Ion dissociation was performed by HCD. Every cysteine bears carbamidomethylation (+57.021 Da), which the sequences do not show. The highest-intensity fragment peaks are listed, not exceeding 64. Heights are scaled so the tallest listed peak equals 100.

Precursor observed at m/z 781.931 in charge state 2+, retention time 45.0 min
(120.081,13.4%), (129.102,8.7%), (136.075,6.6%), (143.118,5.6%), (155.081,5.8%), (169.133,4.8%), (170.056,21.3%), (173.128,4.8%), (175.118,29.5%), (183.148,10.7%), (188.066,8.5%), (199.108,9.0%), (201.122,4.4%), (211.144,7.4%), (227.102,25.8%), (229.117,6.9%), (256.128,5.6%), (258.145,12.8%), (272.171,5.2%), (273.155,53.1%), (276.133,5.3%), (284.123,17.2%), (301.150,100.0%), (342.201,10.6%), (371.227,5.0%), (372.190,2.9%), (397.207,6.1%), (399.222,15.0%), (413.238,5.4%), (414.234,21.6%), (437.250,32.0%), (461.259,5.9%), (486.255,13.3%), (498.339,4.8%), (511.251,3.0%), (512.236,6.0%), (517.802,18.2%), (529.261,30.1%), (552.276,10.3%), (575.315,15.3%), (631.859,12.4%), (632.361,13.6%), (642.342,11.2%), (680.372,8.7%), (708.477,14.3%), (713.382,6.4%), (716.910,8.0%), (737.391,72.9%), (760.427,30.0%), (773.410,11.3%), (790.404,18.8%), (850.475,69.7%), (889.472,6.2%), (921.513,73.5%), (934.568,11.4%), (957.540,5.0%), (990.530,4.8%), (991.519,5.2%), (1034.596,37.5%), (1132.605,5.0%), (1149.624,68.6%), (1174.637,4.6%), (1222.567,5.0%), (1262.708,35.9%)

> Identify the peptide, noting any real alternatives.
- (+43.01)-SGLLDLALGKDYVR | very strong, 99%

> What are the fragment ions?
{"301.150": "b3", "921.513": "y8", "737.391": "y6", "850.475": "y7", "1149.624": "y10", "273.155": "a3", "1034.596": "y9", "1262.708": "y11", "437.250": "y3", "529.261": "b5", "175.118": "y1", "414.234": "b4", "170.056": "b2-H2O", "517.802": "y9++", "575.315": "y10++", "399.222": "int(GLLD)", "632.361": "y11++ isotope", "631.859": "y11++", "773.410": "p-NH3++", "642.342": "b6", "342.201": "int(LLD)", "552.276": "y4", "680.372": "y5", "188.066": "b2", "716.910": "y13++", "229.117": "int(LD)", "136.075": "immonium Y", "713.382": "b7", "461.259": "y8++", "413.238": "int(LDLA)", "1132.605": "y10-NH3", "201.122": "int(LD-CO)", "511.251": "b5-H2O"}

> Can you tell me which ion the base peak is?
Ion b3 is the peak at m/z 301.150: the first 3 residues (SGL), charge 1+.

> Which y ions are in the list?
y1, y3, y4, y5, y6, y7, y8, y9, y10, y11 and y13.

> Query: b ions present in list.
b2, b3, b4, b5, b6 and b7.